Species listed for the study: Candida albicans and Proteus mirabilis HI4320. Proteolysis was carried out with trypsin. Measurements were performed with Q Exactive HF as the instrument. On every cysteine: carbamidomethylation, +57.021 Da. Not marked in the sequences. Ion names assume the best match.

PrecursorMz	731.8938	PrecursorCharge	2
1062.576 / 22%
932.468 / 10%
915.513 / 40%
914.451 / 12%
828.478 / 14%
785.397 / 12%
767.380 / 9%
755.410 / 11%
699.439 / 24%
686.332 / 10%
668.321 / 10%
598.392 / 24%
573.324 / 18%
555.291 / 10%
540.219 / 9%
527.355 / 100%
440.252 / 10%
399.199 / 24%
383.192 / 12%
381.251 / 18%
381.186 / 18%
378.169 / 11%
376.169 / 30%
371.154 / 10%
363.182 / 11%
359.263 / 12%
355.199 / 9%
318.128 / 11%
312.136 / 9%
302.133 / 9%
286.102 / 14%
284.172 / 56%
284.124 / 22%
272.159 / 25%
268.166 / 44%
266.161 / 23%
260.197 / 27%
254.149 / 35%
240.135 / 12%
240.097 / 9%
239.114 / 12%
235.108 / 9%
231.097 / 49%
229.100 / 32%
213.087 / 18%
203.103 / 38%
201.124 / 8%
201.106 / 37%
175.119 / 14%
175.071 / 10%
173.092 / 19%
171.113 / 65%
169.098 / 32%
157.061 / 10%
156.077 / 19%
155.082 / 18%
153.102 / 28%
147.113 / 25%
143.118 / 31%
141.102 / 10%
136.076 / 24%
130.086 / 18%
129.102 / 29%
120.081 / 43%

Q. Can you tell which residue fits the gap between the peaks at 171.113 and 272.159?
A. Observed difference: 101.046. Matching residue: threonine (T). Residue mass: 101.048.

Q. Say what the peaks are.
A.
immonium F: 120.081
y1-H2O: 129.102
y1-NH3: 130.086
a2: 143.118
y1: 147.113
b2-H2O: 153.102
b2: 171.113
int(APA): 240.135
b3-H2O: 254.149
y2: 260.197
int(PAV): 268.166
b3: 272.159
int(ATE-H2O): 284.124
int(ATE): 302.133
int(SET): 318.128
y3: 359.263
int(PAVL): 381.251
b4-H2O: 383.192
y5: 527.355
y6: 598.392
y7: 699.439
y8: 828.478
y9: 915.513
y10: 1062.576

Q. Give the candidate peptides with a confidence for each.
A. VATEFSETAPAVLK
Certainty: confident

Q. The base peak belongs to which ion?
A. For m/z 527.355, the assignment is y5: the last 5 residues (PAVLK), charge 1+.